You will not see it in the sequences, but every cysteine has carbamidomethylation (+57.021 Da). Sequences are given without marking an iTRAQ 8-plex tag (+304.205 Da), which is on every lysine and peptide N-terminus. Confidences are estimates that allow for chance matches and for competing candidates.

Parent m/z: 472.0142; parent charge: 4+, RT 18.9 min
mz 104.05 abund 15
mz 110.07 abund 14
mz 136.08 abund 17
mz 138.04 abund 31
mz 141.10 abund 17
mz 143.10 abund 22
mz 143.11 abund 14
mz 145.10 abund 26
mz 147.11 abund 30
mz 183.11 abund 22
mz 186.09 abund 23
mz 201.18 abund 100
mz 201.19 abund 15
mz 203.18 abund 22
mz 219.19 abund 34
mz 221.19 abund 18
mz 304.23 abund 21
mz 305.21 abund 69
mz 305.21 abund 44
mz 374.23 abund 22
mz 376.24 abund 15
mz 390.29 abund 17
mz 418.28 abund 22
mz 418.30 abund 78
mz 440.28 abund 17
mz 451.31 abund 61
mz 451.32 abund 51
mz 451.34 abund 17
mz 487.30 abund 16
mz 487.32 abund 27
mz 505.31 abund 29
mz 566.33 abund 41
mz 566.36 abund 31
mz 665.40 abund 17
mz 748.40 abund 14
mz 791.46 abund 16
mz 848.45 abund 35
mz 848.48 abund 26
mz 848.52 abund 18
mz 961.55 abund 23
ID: LSTGQGLMQVDK, probability 90%
Modified residues: only the fixed ones; Chemical formula: C67[13C]14H141N21[15N]2O25S; Monoisotopic mass: 1884.0600 Da; Precursor mass error: -17.1 ppm; Observed mass: 1884.028 Da; Residues whose order the peaks leave open: S2-Q5, M8-D11
Peaks accounted for: 104.05 [M immonium]; 305.21 [tag ion]; 418.30 [b1]; 451.32 [y1]; 487.32 [b2-H2O]; 791.46 [b5]; 848.48 [b6]; 961.55 [b7]

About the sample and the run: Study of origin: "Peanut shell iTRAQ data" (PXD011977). Sample source (organism): Arachis hypogaea. Sample conditions: run type: fraction series; material: shell; extract: high-pH reversed-phase peptide fraction; itraq channels: mixed treatment conditions. The digest was prepared with trypsin. Instrument = TripleTOF 5600.